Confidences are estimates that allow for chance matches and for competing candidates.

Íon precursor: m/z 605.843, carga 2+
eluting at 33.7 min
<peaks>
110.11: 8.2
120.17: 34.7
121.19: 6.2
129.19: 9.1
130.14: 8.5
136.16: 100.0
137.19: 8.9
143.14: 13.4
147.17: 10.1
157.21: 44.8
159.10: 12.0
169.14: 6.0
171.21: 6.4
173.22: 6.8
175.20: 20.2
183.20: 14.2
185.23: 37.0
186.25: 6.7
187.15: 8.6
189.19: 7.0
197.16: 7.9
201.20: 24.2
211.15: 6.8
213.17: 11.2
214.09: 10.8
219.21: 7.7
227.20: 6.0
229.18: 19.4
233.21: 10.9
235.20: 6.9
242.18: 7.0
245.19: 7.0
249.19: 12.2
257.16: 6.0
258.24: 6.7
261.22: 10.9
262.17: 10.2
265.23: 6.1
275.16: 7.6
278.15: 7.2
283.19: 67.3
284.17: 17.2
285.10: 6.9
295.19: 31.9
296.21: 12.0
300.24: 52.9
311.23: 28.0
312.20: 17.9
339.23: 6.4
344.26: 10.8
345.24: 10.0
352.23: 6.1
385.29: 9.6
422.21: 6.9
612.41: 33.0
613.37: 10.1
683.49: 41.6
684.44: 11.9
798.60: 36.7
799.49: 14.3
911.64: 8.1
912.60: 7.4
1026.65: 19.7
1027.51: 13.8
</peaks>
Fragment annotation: 175.20 (y1 +R), 612.41 (y6), 683.49 (y7 +A), 798.60 (y8 +D), 911.64 (y9 +I), 1026.65 (y10 +D), 185.23 (b2 +AL), 300.24 (b3 +D), 257.16 (y2-NH3), 157.21 (a2 or y1-H2O), 385.29 (a4 or y4-NH3), 613.37 (y6 13C), 684.44 (y7 13C), 799.49 (y8 13C), 1027.51 (y10 13C)
Likeliest peptide: ALDIDAPIGAVR
Confidence: high
Mods: none | Molecular formula: C53H91N15O17 | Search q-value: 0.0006 | Taxon: Apis mellifera | Measured neutral mass: 1209.671 Da | Stretches of unproven order: A1-L2, P7-V11

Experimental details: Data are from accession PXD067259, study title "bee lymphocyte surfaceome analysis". Organism of origin: Apis mellifera. Conditions of this sample: material: hemocytes; extract: cell-surface tryptic shaving peptides. The protease used was trypsin. The fragmentation method was HCD, and the measurements were made on Orbitrap Exploris 240. Fragment m/z values are accurate only to about 0.5.